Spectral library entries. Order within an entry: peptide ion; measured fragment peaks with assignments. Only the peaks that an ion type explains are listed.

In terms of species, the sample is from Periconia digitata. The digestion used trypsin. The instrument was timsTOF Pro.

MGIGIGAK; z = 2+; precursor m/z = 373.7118
275.170 <26> y3
299.170 <31> GIGA internal
388.250 <56> y4
445.271 <197> y5
558.357 <221> y6
615.380 <999> y7
Posterior probability: 0.99

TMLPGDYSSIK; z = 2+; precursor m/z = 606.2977
205.098 <16> a2
233.091 <26> b2
346.176 <32> b3
597.319 <25> y5
712.348 <14> y6
769.365 <65> y7
848.409 <20> y8-H2O
866.418 <999> y8
979.504 <275> y9
Posterior probability: 0.99